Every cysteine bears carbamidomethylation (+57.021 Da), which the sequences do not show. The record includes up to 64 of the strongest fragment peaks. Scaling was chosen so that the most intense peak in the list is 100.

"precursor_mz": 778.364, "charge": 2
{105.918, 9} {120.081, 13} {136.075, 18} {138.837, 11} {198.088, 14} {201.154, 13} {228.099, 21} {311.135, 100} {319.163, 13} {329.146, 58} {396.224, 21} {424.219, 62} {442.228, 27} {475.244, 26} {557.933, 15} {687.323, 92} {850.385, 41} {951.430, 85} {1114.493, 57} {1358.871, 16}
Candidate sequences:
* [Acetyl]-AGGTLYTYPDNWR	very high
Chemical formula: C71H98N18O22
Matched intensity: 83%
Bond coverage: 7 of 12
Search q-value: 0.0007
Neutral mass: 1554.713 Da
Marked peaks:
- imm Y, 136.075
- b3, 228.099
- b4-H2O, 311.135
- b4, 329.146
- b5-H2O, 424.219
- b5, 442.228
- y3, 475.244
- y5, 687.323
- y6, 850.385
- y7, 951.430
- y8, 1114.493

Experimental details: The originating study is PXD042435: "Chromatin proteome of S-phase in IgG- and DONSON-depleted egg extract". The biological material was derived from Xenopus laevis. Replicating chromatin from Xenopus laevis egg extract was isolated in mid S-phase to test the role of DONSON in DNA replication. Extract was immunodepleted with control IgG or DONSON antibodies, and the chromatin proteome was analysed by mass spectrometry after gel fractionation. Recorded for this sample: material: egg extract replicating chromatin; fraction: band 09. Digestion protease: trypsin. Instrument: Orbitrap Fusion Lumos.